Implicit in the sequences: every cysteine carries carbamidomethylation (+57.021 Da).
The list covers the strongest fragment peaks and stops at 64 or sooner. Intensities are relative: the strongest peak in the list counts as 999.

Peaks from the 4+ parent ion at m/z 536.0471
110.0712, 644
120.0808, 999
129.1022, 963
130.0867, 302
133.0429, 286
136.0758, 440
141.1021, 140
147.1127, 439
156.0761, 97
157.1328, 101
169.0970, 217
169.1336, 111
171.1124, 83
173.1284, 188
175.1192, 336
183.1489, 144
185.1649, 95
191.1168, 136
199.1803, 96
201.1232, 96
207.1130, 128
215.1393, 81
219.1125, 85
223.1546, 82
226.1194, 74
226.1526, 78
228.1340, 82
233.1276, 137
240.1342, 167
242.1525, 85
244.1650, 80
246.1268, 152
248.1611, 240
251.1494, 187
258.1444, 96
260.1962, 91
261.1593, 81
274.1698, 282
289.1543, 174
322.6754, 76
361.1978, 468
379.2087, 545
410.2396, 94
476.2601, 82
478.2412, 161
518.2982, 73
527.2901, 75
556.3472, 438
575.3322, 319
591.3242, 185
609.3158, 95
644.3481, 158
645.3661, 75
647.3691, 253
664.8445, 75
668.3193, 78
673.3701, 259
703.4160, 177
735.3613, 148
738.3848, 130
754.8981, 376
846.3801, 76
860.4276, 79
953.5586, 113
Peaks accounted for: y1 +K at 147.1127, y5 at 556.3472, y6 +F at 703.4160, y8 +HI at 953.5586, y12(2+) at 647.3691, b2 +HI at 251.1494, b3 +Q at 379.2087, b4 +P at 476.2601, b5 +V at 575.3322, b6 +C at 735.3613, y1-18 at 129.1022, y1-17 at 130.0867, b3-18 at 361.1978, a2 at 223.1546, PA-28 internal at 141.1021, PA internal at 169.0970, QP internal at 226.1194, PAA internal at 240.1342, IF internal at 261.1593, PPSK internal at 410.2396, PAATH internal at 478.2412, PAATHI internal at 591.3242, immonium H at 110.0712, immonium F at 120.0808, immonium C(cam) at 133.0429
Possible identities:
1) HIQPVCLPAATHIFPPSKK [near certain]
Precursor error: -1.1 ppm | Bonds covered: 10 of 18 | Neutral mass: 2140.159 Da | Order taken from the database: H1-I2, P8-T11, H12-I13, P15-K18

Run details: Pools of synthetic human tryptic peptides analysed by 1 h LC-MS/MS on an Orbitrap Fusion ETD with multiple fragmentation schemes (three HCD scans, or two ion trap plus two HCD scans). Sample conditions: run type: standard. The data were collected using HCD fragmentation. Material: synthetic peptides.